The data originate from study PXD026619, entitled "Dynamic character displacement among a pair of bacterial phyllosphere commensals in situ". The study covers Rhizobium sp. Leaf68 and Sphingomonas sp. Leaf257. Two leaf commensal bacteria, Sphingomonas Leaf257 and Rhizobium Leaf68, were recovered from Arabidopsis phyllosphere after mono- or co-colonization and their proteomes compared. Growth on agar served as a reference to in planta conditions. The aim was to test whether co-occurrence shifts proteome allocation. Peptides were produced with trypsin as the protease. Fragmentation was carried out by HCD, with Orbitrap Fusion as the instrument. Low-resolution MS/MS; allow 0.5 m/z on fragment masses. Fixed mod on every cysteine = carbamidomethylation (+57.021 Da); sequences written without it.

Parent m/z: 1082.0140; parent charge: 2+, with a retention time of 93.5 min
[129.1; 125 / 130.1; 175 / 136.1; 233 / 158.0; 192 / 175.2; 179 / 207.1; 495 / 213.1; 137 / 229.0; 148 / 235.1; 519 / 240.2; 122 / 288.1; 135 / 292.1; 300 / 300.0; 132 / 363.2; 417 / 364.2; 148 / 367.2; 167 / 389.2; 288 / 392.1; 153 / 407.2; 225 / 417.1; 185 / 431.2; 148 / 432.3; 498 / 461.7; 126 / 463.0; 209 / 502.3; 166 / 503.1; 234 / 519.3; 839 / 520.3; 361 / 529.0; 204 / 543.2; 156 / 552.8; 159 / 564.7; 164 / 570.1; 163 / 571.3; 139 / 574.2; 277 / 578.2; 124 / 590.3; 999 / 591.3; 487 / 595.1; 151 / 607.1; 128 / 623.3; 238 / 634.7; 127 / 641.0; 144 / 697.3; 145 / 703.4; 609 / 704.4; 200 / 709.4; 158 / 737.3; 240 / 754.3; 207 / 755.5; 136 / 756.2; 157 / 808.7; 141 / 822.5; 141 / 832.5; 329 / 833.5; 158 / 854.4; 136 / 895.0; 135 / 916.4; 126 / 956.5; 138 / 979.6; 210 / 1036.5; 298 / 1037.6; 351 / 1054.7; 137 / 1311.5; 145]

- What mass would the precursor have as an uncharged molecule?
  2162.013 Da; that is (m/z − 1.00728) times 2.

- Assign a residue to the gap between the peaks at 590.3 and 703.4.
  Taking the difference yields 113.1, in agreement with leucine or isoleucine (L/I), residue mass 113.1.

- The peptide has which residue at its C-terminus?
  Arginine, R.

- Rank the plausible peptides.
  AYQYDLVCNGFEIASGSIR (0.99)

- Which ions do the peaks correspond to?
  175.2 y1; 288.1 y2; 432.3 y4; 519.3 y5; 590.3 y6; 703.4 y7; 832.5 y8; 979.6 y9; 1036.5 y10; 235.1 b2; 363.2 b3; 754.3 b6; 502.3 y5-NH3; 1037.6 y18-H2O²⁺; 737.3 b6-NH3; 207.1 a2; 136.1 imm Y; 364.2 b3 iso1; 520.3 y5 iso1; 591.3 y6 iso1; 704.4 y7 iso1; 833.5 y8 iso1